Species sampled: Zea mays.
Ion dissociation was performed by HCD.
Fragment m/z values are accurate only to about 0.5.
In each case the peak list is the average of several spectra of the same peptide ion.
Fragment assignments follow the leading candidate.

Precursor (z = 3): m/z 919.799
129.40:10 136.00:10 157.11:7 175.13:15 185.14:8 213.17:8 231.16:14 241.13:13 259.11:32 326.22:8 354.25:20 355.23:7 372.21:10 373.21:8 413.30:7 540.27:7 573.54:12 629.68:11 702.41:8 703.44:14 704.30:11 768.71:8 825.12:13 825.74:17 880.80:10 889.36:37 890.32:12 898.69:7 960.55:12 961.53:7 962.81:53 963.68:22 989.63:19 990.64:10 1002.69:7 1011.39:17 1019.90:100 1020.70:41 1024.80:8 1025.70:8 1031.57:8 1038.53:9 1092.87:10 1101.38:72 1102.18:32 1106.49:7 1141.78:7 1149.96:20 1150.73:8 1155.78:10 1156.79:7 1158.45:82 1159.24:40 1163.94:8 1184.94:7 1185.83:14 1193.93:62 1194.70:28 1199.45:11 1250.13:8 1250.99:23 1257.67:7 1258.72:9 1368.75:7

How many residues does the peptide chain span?
Residue count: 22.

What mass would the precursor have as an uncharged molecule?
Multiplying (m/z − 1.00728) by 3 gives a neutral mass of 2756.375 Da.

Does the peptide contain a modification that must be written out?
No, none.

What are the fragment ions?
Y immonium = 136.00 | y1-H2O = 157.11 | y1 = 175.13 | a2 = 231.16 | b2-H2O = 241.13 | b2 = 259.11 | b3-H2O = 354.25 | b3 = 372.21 | b5-NH3 = 540.27 | y9 2+ = 573.54 | b6-H2O = 702.41 | y11 2+ = 703.44 | y13 2+ = 825.12 | y14 2+ = 889.36 | y15 2+ = 962.81 | y8 = 989.63 | y8 iso1 = 990.64 | y16 2+ = 1019.90 | y17 2+ = 1101.38 | y18 2+ = 1158.45 | y19 2+ = 1193.93 | y20 2+ = 1250.13 | y10 = 1258.72

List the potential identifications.
EELANYNFQNEFLRPFVIVMQR
Confidence: 99%

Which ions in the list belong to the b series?
b2 and b3.

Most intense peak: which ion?
For m/z 1019.90, the assignment is y16 2+: the last 16 residues (NFQNEFLRPFVIVMQR), charge 2+.